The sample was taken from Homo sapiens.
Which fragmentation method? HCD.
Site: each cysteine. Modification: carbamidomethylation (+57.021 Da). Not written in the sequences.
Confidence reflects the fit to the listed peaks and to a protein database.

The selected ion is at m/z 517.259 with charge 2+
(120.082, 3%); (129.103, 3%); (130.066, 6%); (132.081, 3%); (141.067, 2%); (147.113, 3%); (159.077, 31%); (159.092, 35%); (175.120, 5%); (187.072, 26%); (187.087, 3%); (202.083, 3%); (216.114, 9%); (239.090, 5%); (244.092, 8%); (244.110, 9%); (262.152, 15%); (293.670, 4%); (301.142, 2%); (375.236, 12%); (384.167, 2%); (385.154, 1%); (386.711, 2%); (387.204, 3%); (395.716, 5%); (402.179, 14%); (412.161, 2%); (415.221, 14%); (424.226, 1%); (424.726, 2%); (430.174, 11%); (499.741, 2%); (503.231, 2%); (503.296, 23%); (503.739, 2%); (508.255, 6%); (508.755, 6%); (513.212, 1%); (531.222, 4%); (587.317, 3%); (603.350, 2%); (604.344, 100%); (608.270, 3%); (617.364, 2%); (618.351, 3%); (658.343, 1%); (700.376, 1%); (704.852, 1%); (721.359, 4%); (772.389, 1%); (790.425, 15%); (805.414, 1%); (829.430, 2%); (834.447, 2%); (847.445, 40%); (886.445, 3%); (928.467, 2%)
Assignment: DAGWTQISR, probability 99%
Modified residues: none; Molecular formula: C44H68N14O15; Matched intensity: 86%; Backbone bonds with an ion: 7 of 8; Observed mass: 1032.503 Da
Labelled peaks:
(120.082, 3%) (n/a); (129.103, 3%) (n/a); (130.066, 6%) (n/a); (132.081, 3%) (n/a); (141.067, 2%) (n/a); (147.113, 3%) (n/a); (159.077, 31%) (a2); (159.092, 35%) (immonium W); (175.120, 5%) (y1); (187.072, 26%) (b2); (187.087, 3%) (n/a); (202.083, 3%) (n/a); (216.114, 9%) (internal GW-CO); (239.090, 5%) (n/a); (244.092, 8%) (b3); (244.110, 9%) (internal GW); (262.152, 15%) (y2); (293.670, 4%) (y5-H2O++); (301.142, 2%) (n/a); (375.236, 12%) (y3); (384.167, 2%) (n/a); (385.154, 1%) (n/a); (386.711, 2%) (y6-H2O++); (387.204, 3%) (y6-NH3++); (395.716, 5%) (y6++); (402.179, 14%) (a4); (412.161, 2%) (b4-H2O); (415.221, 14%) (y7-H2O++); (424.226, 1%) (y7++); (424.726, 2%) (n/a); (430.174, 11%) (b4); (499.741, 2%) (n/a); (503.231, 2%) (a5); (503.296, 23%) (y4); (503.739, 2%) (n/a); (508.255, 6%) (precursor-H2O++); (508.755, 6%) (precursor-H2O++ iso1); (513.212, 1%) (b5-H2O); (531.222, 4%) (b5); (587.317, 3%) (y5-NH3); (603.350, 2%) (n/a); (604.344, 100%) (y5); (608.270, 3%) (n/a); (617.364, 2%) (n/a); (618.351, 3%) (n/a); (658.343, 1%) (n/a); (700.376, 1%) (n/a); (704.852, 1%) (n/a); (721.359, 4%) (n/a); (772.389, 1%) (n/a); (790.425, 15%) (y6); (805.414, 1%) (n/a); (829.430, 2%) (y7-H2O); (834.447, 2%) (n/a); (847.445, 40%) (y7); (886.445, 3%) (n/a); (928.467, 2%) (n/a)